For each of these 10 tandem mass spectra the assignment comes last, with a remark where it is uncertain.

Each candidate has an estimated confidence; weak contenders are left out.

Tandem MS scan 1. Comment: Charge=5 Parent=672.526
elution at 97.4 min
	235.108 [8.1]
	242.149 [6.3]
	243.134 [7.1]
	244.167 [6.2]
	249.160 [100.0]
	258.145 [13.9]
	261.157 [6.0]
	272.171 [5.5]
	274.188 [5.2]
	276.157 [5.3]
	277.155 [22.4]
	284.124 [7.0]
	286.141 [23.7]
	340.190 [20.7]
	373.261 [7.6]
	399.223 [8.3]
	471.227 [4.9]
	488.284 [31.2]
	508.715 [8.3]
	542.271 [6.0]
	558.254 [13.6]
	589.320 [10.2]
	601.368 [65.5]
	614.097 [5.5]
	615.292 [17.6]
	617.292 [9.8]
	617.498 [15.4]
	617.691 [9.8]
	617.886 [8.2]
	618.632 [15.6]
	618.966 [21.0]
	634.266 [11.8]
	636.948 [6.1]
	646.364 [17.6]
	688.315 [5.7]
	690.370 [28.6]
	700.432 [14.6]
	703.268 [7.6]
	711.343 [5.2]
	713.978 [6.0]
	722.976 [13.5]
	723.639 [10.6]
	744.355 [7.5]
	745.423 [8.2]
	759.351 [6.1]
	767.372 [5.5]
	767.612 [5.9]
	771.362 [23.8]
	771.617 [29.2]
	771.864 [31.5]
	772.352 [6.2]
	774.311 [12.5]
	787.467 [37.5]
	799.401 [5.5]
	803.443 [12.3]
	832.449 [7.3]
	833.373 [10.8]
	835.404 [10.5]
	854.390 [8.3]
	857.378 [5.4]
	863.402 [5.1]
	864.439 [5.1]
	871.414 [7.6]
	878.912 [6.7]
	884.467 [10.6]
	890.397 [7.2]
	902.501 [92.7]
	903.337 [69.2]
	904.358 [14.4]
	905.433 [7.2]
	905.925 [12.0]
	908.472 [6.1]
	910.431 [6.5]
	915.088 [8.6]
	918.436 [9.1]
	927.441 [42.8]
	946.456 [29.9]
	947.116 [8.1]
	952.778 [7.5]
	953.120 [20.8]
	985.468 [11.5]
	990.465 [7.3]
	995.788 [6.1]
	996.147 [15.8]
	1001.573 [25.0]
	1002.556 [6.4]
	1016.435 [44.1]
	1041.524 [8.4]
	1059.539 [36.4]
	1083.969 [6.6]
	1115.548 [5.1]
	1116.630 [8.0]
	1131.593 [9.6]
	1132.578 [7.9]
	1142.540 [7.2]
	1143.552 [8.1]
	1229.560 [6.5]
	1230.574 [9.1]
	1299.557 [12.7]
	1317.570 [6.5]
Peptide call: none found

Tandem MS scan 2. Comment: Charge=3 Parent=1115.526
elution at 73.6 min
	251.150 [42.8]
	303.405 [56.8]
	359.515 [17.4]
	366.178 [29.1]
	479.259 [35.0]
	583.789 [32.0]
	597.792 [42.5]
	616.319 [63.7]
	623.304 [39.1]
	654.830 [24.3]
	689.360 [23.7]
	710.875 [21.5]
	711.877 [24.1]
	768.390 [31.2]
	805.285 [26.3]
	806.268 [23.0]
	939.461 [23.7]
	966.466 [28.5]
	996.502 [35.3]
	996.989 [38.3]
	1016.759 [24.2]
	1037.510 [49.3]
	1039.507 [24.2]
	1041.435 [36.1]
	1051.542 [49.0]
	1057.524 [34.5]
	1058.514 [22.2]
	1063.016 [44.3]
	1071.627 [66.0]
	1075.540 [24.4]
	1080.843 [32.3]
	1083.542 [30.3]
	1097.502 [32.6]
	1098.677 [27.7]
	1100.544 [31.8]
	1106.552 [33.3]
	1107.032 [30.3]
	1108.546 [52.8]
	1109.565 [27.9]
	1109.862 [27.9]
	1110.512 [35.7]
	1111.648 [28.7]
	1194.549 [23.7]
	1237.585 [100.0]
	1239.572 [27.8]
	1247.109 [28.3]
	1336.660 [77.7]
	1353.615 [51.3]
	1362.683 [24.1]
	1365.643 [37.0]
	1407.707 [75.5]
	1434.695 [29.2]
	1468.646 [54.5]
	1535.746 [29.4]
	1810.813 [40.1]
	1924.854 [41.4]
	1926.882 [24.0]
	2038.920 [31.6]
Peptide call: HIDIHPENTHILDGNAVDLQAEC(+57.02)D(+14.02)AFEEK
Probability: 0.20
Other contenders: HIDIHPENTHILDGNAVDLQAE(+14.02)C(+57.02)DAFEEK (0.15); another sequence or form (0.65)
The fragments leave the site open.
Fragment ions for the leading candidate: 251.15 = b2+; 366.18 = b3+; 479.26 = b4+; 597.79 = b10++; 616.32 = b5+; 623.30 = y5+; 710.88 = b12++; 768.39 = b13++; 996.50 = b18++; 1039.51 = b9-H2O+; 1041.44 = y8+; 1057.52 = b9+; 1108.55 = b20-NH3++; 1109.86 = precursor-NH3+++; 1194.55 = b10+; 1353.62 = y11+; 1468.65 = y12+; 1535.75 = b13+; 1924.85 = y17+

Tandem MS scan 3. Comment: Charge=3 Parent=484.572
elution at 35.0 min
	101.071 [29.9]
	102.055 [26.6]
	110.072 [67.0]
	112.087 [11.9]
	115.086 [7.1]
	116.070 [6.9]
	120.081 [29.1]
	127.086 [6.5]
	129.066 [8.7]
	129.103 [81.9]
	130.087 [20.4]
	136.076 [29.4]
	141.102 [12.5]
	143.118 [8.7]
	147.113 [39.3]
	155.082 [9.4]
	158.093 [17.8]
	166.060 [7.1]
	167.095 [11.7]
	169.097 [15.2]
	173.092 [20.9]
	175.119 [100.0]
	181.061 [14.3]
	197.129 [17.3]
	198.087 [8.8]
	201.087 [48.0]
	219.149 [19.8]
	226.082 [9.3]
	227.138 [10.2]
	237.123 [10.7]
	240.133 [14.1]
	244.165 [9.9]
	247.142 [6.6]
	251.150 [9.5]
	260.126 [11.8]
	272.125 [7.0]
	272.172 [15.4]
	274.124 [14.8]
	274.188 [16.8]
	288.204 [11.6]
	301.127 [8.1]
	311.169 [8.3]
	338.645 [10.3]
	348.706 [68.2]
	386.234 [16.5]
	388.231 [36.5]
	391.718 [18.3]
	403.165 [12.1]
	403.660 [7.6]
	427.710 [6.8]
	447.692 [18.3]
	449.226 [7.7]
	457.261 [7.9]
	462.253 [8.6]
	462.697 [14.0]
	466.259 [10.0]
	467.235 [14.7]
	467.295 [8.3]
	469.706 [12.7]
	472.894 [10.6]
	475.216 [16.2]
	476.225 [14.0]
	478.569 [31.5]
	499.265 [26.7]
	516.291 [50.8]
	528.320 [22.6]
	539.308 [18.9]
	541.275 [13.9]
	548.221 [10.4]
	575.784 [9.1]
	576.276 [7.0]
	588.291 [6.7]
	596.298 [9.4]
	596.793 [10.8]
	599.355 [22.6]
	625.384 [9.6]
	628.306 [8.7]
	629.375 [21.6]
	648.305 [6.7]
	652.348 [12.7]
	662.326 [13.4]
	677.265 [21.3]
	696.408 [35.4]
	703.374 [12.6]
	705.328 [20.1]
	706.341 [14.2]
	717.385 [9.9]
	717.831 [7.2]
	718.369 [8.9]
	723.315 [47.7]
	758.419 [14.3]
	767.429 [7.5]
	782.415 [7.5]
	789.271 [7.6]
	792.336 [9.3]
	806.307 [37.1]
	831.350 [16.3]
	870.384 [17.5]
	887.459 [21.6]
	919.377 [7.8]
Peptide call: QNQH(+57.02)EELQNVR
Probability: 0.75
Other contenders: another sequence or form (0.25)
Fragment ions: 101.07 = a1+; 102.06 = immonium E; 110.07 = immonium H; 112.09 = immonium R-NH3; 158.09 = y1-NH3+; 175.12 = y1+; 226.08 = b2-NH3+; 274.12 = b4-H2O++; 274.19 = y2+; 338.65 = b5-H2O++; 388.23 = y3+; 403.17 = b6-H2O++; 403.66 = b6-NH3++; 478.57 = precursor-H2O+++; 499.27 = y4-NH3+; 516.29 = y4+; 541.28 = y8++; 548.22 = b4-NH3+; 596.30 = y9-H2O++; 596.79 = y9-NH3++; 629.38 = y5+; 662.33 = y10++; 677.27 = b5-NH3+; 758.42 = y6+; 806.31 = b6-NH3+; 887.46 = y7+

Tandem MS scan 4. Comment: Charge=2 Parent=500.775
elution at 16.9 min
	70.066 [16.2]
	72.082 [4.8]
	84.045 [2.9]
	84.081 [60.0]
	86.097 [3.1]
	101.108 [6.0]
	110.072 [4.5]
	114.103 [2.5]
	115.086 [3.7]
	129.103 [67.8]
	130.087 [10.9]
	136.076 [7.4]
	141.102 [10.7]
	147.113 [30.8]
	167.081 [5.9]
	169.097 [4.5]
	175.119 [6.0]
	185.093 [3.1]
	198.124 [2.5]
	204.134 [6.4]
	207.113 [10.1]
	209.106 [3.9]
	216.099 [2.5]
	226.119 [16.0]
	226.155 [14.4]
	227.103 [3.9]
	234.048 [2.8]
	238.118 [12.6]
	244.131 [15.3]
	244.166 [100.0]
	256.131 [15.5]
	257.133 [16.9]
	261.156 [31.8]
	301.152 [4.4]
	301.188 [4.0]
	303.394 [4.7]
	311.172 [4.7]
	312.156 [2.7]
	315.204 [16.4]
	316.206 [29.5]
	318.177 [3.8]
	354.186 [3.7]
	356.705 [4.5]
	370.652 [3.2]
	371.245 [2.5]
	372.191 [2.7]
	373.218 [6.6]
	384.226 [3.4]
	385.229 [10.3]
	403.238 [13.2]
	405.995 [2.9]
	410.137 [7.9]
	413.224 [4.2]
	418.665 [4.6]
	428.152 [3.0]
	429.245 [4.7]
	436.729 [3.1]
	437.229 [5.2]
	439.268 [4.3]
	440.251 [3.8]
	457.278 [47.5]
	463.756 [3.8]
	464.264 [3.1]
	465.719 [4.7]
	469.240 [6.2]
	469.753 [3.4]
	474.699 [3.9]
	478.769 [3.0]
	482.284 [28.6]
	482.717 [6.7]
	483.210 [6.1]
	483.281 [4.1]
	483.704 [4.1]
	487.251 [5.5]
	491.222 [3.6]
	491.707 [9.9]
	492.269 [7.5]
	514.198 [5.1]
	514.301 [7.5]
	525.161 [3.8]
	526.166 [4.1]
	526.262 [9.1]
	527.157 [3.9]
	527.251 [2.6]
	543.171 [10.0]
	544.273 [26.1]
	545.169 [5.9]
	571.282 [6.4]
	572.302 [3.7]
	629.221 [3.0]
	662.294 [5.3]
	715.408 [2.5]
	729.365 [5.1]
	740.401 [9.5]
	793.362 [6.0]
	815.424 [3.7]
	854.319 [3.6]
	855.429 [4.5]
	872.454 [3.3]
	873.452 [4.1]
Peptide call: KDK(+57.02)DPVNK
Probability: 0.35
Other contenders: KD(+57.02)KDPVNK (0.25); (+57.02)-KDKDPVNK (0.15); another sequence or form (0.25)
The fragments leave the site open.
Fragment ions for the leading candidate: 70.07 = immonium P; 72.08 = immonium V; 84.08 = immonium K-NH3; 101.11 = a1+; 129.10 = y1-H2O+; 130.09 = y1-NH3+; 147.11 = y1+; 226.12 = b2-H2O+; 227.10 = b2-NH3+; 244.13 = b2+; 261.16 = y2+; 311.17 = int(PVN); 312.16 = b5-H2O++; 429.25 = b3+; 436.73 = y7++; 439.27 = y4-H2O+; 440.25 = y4-NH3+; 457.28 = y4+; 492.27 = precursor-NH3++; 526.26 = b4-H2O+; 527.25 = b4-NH3+; 544.27 = b4+; 572.30 = y5+; 740.40 = b6+; 855.43 = y7-NH3+; 872.45 = y7+

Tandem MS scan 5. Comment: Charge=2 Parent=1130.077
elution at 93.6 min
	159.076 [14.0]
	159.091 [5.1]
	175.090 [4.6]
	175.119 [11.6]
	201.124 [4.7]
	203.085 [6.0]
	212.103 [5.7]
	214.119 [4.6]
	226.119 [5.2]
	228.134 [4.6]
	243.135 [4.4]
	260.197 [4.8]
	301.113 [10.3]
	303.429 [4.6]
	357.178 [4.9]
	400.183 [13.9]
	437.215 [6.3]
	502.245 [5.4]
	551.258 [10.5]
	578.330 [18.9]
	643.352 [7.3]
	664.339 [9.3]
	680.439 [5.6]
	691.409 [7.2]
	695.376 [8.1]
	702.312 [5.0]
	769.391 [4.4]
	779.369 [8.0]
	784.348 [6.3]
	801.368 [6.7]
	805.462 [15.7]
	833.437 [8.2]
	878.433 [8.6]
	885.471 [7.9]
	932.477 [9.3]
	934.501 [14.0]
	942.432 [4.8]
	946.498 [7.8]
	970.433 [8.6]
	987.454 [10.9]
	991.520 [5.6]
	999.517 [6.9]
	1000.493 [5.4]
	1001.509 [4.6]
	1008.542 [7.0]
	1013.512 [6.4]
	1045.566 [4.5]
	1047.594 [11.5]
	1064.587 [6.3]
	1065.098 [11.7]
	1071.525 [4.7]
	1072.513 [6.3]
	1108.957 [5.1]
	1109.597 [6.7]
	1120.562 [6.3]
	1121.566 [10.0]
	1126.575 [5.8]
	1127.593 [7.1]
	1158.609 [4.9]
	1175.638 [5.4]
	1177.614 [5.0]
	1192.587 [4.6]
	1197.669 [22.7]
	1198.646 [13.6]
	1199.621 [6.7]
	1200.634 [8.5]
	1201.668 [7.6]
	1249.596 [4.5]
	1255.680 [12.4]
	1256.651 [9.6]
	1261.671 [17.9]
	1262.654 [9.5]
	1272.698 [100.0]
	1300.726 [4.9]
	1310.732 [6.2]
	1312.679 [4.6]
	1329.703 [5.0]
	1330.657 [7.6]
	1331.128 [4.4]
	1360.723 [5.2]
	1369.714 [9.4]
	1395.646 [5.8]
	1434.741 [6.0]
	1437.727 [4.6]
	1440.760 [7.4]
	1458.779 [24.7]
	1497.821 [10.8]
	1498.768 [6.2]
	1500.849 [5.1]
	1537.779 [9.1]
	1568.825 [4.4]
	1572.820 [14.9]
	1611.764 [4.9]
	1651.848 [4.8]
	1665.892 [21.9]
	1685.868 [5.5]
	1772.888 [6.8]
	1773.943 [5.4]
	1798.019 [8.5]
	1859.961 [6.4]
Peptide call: VNE(+57.02)SSLNWPQLENIGNFIK
Probability: 0.65
Other contenders: (+57.02)-VNESSLNWPQLENIGNFIK (0.25)
The fragments leave the site open.
Source protein: Calponin-3 (CNN3, Q15417) | Location: 73-91
Fragment ions for the leading candidate: 159.09 = immonium W; 214.12 = b2+; 260.20 = y2+; 357.18 = int(LEN); 400.18 = b3+; 578.33 = y5+; 691.41 = y6+; 695.38 = int(PQLENI); 784.35 = b7-NH3+; 801.37 = b7+; 805.46 = y7+; 934.50 = y8+; 970.43 = b8-NH3+; 987.45 = b8+; 1047.59 = y9+; 1071.53 = y18-H2O++; 1121.57 = precursor-NH3++; 1158.61 = y10-NH3+; 1175.64 = y10+; 1255.68 = y11-NH3+; 1272.70 = y11+; 1440.76 = y12-H2O+; 1458.78 = y12+; 1572.82 = y13+; 1859.96 = y16+

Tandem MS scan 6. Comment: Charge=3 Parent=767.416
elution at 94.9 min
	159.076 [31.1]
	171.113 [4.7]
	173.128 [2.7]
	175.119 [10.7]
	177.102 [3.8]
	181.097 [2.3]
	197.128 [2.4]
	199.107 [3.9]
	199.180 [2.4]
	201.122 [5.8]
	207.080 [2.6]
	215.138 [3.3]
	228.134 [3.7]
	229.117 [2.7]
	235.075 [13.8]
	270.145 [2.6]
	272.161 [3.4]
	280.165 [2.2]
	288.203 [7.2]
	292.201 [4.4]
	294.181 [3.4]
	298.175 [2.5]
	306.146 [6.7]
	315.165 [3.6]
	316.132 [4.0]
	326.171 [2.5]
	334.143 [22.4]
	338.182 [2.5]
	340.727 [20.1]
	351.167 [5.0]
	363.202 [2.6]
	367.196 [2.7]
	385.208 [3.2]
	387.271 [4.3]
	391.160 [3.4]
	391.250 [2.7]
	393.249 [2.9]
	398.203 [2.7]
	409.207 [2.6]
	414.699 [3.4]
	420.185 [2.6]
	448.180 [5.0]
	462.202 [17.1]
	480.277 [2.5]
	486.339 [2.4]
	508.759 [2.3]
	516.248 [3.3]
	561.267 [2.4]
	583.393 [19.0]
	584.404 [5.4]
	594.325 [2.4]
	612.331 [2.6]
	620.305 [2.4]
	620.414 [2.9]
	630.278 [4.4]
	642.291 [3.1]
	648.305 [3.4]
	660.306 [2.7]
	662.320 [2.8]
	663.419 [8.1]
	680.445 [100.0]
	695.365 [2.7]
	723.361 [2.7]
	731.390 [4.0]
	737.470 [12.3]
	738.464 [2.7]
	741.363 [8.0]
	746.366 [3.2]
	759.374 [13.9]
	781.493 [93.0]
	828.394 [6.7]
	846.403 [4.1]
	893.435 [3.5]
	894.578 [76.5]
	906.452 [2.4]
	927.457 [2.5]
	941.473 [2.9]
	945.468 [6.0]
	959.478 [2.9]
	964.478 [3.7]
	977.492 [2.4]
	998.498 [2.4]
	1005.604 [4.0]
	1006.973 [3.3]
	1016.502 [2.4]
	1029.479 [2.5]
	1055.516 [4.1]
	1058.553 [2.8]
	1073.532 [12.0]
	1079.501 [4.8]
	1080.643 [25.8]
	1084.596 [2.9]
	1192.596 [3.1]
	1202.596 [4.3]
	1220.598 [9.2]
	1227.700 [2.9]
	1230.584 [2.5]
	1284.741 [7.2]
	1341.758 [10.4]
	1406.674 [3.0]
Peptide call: M(+15.99)SVQPTVSLGGFE(+57.02)ITPPVVLR
Probability: 0.90
Source protein: Nucleophosmin (NPM1, P06748) | Location: 81-101
Fragment ions: 171.11 = int(LG); 173.13 = int(TV-CO); 175.12 = y1+; 181.10 = int(PT-H2O); 197.13 = int(PV); 199.11 = int(PT); 201.12 = int(TV); 207.08 = a2+; 215.14 = int(IT); 228.13 = int(VQ); 235.08 = b2+; 270.15 = b3-CH4SO+; 280.17 = int(PTV-H2O); 288.20 = y2+; 292.20 = y5++; 294.18 = int(PPV); 298.18 = int(PTV); 306.15 = a3+; 315.17 = int(SVQ); 316.13 = b3-H2O+; 334.14 = b3+; 340.73 = y6++; 385.21 = int(PTVS); 387.27 = y3+; 391.16 = int(GFE(+57.02)); 391.25 = y7++; 393.25 = int(PPVV); 398.20 = b4-CH4SO+; 448.18 = int(GGFE(+57.02)); 462.20 = b4+; 486.34 = y4+; 583.39 = y5+; 642.29 = b6-H2O+; 660.31 = b6+; 663.42 = y6-NH3+; 680.45 = y6+; 741.36 = b7-H2O+; 759.37 = b7+; 781.49 = y7+; 828.39 = b8-H2O+; 846.40 = b8+; 894.58 = y8+; 941.47 = b9-H2O+; 959.48 = b9+; 998.50 = b10-H2O+; 1016.50 = b10+; 1055.52 = b11-H2O+; 1073.53 = b11+; 1080.64 = y9+; 1192.60 = a12+; 1202.60 = b12-H2O+; 1220.60 = b12+; 1227.70 = y10+; 1284.74 = y11+; 1341.76 = y12+; 1406.67 = b13+

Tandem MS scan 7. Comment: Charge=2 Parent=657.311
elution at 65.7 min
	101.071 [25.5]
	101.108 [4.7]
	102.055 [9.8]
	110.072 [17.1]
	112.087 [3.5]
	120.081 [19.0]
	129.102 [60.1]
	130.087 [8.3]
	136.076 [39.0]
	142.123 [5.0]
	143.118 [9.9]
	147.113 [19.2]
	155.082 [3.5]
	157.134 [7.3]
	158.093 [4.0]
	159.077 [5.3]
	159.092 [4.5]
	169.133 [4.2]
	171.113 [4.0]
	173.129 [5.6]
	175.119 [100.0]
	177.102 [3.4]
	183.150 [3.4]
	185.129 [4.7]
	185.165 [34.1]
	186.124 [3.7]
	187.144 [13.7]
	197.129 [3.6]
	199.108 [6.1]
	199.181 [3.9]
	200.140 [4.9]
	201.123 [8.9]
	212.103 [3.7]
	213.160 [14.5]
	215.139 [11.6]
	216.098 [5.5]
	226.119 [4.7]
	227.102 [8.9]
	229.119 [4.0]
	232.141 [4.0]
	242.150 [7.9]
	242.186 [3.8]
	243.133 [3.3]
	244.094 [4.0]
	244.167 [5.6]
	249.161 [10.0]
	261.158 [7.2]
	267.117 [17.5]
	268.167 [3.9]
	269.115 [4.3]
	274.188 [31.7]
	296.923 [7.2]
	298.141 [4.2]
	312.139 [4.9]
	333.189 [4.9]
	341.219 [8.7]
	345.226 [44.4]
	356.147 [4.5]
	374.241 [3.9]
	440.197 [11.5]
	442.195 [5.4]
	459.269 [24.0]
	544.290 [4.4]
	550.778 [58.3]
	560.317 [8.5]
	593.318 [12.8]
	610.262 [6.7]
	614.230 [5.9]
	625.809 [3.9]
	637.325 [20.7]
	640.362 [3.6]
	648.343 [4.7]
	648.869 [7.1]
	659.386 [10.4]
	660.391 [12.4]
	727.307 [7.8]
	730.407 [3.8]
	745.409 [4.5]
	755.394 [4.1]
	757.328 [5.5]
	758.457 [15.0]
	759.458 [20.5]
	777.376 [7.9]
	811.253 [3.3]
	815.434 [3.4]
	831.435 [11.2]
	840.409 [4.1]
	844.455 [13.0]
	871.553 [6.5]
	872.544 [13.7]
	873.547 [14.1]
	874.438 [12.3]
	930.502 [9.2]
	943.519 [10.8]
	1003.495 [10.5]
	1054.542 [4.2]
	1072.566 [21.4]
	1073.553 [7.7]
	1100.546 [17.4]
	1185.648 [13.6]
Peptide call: VLQSEFC(+47.98)NAVR
Probability: 0.90
Source protein: Protein lin-7 homolog C (LIN7C, Q9NUP9) | Location: 41-51
Fragment ions: 101.07 = immonium Q; 102.06 = immonium E; 112.09 = immonium R-NH3; 120.08 = immonium F; 158.09 = y1-NH3+; 175.12 = y1+; 185.17 = a2+; 213.16 = b2+; 274.19 = y2+; 341.22 = b3+; 345.23 = y3+; 459.27 = y4+; 610.26 = y5+; 757.33 = y6+

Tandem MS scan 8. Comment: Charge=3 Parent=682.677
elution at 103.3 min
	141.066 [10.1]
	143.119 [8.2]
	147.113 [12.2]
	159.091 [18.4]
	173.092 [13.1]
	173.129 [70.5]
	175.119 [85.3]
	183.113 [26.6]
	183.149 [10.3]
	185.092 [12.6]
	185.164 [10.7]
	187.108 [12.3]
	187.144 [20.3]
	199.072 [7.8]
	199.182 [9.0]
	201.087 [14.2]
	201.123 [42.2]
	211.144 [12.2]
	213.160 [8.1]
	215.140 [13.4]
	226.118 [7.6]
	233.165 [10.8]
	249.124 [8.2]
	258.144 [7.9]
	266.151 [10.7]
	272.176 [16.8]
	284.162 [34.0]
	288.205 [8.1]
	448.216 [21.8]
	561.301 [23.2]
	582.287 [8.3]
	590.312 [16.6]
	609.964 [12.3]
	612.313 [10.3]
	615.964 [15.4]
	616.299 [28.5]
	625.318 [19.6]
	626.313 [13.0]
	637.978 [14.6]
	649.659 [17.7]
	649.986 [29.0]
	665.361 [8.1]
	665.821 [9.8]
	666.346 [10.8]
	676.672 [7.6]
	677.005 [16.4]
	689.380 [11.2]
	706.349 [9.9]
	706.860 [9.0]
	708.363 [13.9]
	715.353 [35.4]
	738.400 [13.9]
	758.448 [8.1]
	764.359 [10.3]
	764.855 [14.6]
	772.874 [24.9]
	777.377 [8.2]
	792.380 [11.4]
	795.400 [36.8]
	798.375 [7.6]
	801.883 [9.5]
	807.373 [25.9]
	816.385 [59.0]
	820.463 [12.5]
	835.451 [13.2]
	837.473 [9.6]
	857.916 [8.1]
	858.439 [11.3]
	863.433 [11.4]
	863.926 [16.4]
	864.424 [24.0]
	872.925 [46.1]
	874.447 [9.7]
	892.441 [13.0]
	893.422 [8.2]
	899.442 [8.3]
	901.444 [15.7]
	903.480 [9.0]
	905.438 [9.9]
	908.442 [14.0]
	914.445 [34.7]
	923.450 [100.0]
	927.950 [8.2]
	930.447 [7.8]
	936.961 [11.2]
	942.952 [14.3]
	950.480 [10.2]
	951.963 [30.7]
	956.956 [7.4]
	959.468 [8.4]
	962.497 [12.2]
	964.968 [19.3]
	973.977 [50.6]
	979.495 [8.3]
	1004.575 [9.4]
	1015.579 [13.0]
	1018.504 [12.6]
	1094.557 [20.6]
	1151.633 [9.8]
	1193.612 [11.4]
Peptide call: VTTLSDVVVGLESFIGSER with a potassium ion in place of a proton (+37.956 Da); the site is not settled
Probability: 0.90
Source protein: Elongator complex protein 4 (ELP4, Q96EB1) | Location: 317-335
Fragment ions: 173.13 = a2+; 175.12 = y1+; 183.11 = b2-H2O+; 187.14 = int(TL-CO); 201.12 = b2+; 215.14 = int(TL); 258.14 = int(IGS); 284.16 = b3-H2O+; 448.22 = y4+; 561.30 = y5+; 582.29 = y16+++; 616.30 = y11++; 649.66 = y18+++; 665.82 = y12++; 676.67 = precursor-H2O+++; 677.01 = precursor-NH3+++; 706.35 = y13-H2O++; 708.36 = y6+; 715.35 = y13++; 764.36 = y14-NH3++; 764.86 = y14-NH3++ isotope; 772.87 = y14++; 777.38 = y7-H2O+; 795.40 = y7+; 807.37 = y15-H2O++; 816.39 = y15++; 863.93 = y16-H2O++; 864.42 = y16-NH3++; 872.93 = y16++; 914.45 = y17-H2O++; 923.45 = y17++; 964.97 = y18-H2O++; 973.98 = y18++

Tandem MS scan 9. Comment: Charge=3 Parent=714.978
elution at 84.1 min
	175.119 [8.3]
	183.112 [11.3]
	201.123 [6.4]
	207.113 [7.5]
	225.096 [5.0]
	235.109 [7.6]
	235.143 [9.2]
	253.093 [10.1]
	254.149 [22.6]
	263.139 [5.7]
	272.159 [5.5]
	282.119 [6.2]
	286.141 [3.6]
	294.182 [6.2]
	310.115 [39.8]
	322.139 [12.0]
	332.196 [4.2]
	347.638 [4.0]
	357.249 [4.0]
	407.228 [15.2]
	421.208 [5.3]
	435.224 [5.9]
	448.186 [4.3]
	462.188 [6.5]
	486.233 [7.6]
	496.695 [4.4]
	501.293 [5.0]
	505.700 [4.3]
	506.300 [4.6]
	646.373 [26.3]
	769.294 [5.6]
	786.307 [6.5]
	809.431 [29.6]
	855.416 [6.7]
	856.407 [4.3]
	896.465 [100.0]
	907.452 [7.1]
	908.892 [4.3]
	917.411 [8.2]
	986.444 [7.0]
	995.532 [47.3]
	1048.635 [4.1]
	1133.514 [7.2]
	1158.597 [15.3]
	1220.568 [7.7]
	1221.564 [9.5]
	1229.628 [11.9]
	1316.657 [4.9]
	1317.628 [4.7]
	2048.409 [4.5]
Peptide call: DH(+57.02)PESYHSFMWNNFFK
Probability: 0.25
Other contenders: (+57.02)-DHPESYHSFMWNNFFK (0.10); D(+57.02)HPESYHSFMWNNFFK (0.05); another sequence or form (0.60)
The fragments leave the site open.
Fragment ions for the leading candidate: 282.12 = a2+; 294.18 = y2+; 310.12 = b2+; 462.19 = b7++; 496.70 = b8-H2O++; 505.70 = b8++; 786.31 = b6+; 855.42 = y6+; 908.89 = y14-NH3++; 917.41 = y14++; 986.44 = y7+; 1133.51 = y8+; 1220.57 = y9+; 1221.56 = y9+ isotope

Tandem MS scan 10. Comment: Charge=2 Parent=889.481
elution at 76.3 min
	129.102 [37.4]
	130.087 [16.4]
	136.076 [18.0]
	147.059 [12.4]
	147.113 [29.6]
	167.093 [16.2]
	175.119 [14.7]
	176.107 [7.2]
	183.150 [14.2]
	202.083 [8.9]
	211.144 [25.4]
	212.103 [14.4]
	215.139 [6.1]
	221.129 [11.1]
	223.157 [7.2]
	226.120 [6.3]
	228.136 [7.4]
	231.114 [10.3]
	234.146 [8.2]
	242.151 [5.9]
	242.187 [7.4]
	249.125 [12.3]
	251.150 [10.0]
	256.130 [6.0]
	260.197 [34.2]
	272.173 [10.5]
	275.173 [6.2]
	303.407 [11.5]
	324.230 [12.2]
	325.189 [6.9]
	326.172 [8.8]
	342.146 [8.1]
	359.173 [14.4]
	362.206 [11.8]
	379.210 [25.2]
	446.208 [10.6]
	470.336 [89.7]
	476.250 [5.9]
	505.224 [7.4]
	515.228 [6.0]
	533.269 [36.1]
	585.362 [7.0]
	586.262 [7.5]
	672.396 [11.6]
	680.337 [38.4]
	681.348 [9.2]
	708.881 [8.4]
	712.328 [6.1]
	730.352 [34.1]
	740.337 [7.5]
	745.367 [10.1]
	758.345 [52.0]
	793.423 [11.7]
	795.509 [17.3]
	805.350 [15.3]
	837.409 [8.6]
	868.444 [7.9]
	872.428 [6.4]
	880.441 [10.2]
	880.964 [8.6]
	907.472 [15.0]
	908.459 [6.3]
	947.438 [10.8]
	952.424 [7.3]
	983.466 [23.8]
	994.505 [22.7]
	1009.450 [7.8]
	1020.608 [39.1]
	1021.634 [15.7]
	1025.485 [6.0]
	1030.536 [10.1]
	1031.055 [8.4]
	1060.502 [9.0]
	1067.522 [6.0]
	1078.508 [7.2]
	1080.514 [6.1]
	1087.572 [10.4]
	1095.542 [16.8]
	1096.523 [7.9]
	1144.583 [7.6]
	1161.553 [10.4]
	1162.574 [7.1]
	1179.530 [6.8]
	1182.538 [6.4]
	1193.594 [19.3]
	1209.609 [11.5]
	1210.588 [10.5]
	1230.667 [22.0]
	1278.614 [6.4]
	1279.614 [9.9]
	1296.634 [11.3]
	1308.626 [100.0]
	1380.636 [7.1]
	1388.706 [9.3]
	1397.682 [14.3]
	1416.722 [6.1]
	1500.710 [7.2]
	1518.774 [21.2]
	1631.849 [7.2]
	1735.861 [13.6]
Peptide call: FTISDH(+57.02)PQPIDPLLK
Probability: 0.65
Other contenders: FTISD(+57.02)HPQPIDPLLK (0.10); another sequence or form (0.25)
The fragments leave the site open.
Fragment ions for the leading candidate: 129.10 = y1-H2O+; 130.09 = y1-NH3+; 147.11 = y1+; 221.13 = a2+; 231.11 = b2-H2O+; 242.19 = y2-H2O+; 249.13 = b2+; 260.20 = y2+; 324.23 = int(PLL); 326.17 = int(PID); 362.21 = b3+; 470.34 = y4+; 585.36 = y5+; 708.88 = y12++; 730.35 = a6+; 740.34 = b6-H2O+; 758.35 = b6+; 795.51 = y7+; 880.96 = precursor-NH3++; 983.47 = b8+; 1020.61 = y9+; 1080.51 = b9+; 1193.59 = b10+; 1308.63 = b11+; 1518.77 = b13+; 1631.85 = b14+

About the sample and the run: The sample was taken from Homo sapiens. For digestion, trypsin was used. Instrument and fragmentation method: Q Exactive HF, HCD.